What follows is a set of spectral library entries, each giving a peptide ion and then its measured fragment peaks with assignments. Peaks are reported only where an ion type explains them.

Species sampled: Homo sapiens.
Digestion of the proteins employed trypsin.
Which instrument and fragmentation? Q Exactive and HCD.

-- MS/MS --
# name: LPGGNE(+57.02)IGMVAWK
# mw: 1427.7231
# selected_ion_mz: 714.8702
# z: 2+
# m/z,I,ion
658.327,100,y12^2
159.092,65,immonium W
147.113,41,y1
333.192,37,y2
691.360,35,y6
129.103,34,y1-H2O
404.229,30,y3
130.087,29,y1-NH3
1218.593,27,y11
183.150,23,a2
804.442,19,y7
155.081,14,int(PG)
926.445,11,b9
326.145,11,int(PGGN)
212.103,11,int(PGG)
512.209,10,int(PGGNE(+57.02))
143.118,9,int(IG-CO)
211.144,9,b2
608.265,9,b6-NH3
503.302,8,y4
171.113,8,int(IG)
316.166,8,y2-NH3
990.504,7,y8
1096.541,6,b11
738.386,6,b7
795.394,6,b8
1161.574,6,y10
Conf.: probable